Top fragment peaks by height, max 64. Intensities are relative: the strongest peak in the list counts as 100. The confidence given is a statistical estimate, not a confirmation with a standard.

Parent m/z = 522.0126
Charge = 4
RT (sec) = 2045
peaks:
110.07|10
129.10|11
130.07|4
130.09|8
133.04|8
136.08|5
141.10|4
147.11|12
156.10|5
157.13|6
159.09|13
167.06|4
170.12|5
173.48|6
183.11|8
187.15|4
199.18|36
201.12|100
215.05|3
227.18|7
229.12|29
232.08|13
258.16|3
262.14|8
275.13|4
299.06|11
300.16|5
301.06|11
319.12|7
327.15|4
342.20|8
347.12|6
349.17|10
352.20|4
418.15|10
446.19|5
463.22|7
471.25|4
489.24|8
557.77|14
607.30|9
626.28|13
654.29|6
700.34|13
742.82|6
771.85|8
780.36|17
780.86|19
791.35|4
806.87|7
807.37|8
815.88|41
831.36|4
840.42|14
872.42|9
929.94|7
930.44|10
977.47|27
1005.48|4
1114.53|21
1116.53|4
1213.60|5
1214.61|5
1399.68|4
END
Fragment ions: 110.07: imm H; 129.10: y1-H2O; 130.09: y1-NH3; 133.04: imm C(cam); 136.08: imm Y; 147.11: y1; 159.09: imm W; 199.18: a2; 201.12: LD-CO internal; 227.18: b2; 229.12: LD internal; 232.08: AC[+57.0215] internal; 262.14: y2; 275.13: HH internal; 300.16: DIA internal; 319.12: C[+57.0215]W-CO internal; 342.20: b3; 347.12: C[+57.0215]W internal; 349.17: y3; 352.20: HK[+86.0368] internal; 418.15: AC[+57.0215]W internal; 446.19: y4-NH3; 463.22: y4; 489.24: y7++; 557.77: y8++; 607.30: y9++; 626.28: y5; 700.34: y10++; 771.85: y11-NH3++; 780.36: y11++; 780.86: y11++ iso1; 806.87: y12-H2O++; 807.37: y12-NH3++; 815.88: y12++; 840.42: y6; 929.94: y14++; 930.44: y14++ iso1; 977.47: y7; 1114.53: y8; 1213.60: y9; 1214.61: y9 iso1; 1399.68: y10
Call: ILDIAC[+57.0215]WVHHK[+86.0368]YNSDK
Probability: 90%
Modifications: carbamidomethylation on C6 and hydroxyisobutyrylation on K11
Molecular formula: C94H141N25O27S
Calculated monoisotopic mass: 2084.0149 Da
Mass error: +3.0 ppm
Backbone bonds with an ion: 14 of 15
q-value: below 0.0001

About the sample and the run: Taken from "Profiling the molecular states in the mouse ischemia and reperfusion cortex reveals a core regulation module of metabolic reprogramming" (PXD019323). This one is from Mus musculus. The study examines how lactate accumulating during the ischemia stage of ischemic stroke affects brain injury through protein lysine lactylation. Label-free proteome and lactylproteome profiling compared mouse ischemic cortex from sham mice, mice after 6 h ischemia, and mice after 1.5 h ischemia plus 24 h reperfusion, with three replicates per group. Enzyme: trypsin. Measured on Q Exactive Plus (HCD).